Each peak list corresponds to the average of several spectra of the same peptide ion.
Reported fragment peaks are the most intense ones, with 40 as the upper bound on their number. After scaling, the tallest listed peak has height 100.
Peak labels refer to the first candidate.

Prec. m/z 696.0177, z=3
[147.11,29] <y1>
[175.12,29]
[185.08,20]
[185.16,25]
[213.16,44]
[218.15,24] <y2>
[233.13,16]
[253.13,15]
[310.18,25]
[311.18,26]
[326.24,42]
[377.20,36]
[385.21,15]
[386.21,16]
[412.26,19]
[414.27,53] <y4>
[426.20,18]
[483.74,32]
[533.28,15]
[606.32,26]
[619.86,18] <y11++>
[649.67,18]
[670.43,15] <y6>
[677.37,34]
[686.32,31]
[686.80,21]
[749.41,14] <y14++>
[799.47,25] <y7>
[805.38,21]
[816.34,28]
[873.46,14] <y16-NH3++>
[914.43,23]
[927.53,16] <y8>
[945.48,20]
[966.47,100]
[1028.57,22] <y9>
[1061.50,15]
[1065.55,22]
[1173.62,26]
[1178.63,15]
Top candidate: Y(diox)QQHGMAPLTQEQKPVAK
Confidence in the match: 99%
Not ruled out: none
Mods: dioxidation on Y1
Elemental formula: C90H144N26O29S
Monoisotopic mass: 2085.0313 Da
Cleavages seen: 9 of 17
Protein match: Cell division protein FtsZ (ftsZ, P0A9A6)
Residues: 339-356

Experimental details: The sample was obtained from Escherichia coli. Peptide fragmentation: HCD.